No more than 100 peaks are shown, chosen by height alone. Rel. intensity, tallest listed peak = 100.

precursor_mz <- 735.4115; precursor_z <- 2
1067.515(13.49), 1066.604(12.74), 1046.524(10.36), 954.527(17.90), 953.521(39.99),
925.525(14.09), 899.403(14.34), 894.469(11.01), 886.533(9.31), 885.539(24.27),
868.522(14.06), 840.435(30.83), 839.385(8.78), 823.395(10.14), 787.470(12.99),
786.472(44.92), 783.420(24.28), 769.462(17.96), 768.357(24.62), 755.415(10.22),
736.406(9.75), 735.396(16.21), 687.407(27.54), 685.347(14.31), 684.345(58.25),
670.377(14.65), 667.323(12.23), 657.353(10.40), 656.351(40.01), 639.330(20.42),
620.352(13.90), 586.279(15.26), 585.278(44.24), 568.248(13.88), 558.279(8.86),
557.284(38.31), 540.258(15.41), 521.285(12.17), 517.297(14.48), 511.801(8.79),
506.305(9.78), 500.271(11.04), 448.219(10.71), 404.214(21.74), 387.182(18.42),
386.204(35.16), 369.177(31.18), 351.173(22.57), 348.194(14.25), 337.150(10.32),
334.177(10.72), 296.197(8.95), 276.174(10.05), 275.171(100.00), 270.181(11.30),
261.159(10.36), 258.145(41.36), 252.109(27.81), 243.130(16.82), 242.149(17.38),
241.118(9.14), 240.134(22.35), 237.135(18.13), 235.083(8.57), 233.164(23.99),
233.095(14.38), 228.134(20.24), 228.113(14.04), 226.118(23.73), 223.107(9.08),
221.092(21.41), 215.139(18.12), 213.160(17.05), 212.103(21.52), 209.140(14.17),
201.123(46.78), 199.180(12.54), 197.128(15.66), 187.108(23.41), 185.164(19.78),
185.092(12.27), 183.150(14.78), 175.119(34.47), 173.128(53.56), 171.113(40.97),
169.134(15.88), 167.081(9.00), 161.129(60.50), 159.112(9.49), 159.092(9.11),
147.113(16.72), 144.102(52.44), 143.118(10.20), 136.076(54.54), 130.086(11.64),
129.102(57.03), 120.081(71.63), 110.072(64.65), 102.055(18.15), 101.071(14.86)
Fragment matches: none made
Shortlist: no confident match

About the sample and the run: The origin of the sample is Neurospora crassa. Sample conditions: strain: FGSC 2489; genotype: wild type; medium: Vogel's salts, pre-grown on 2% sucrose; treatment: glucomannodextrins; dose: 2 mM; time: 2 minute. The peptides result from digestion with trypsin. The mass spectrometer used for acquisition was Q Exactive.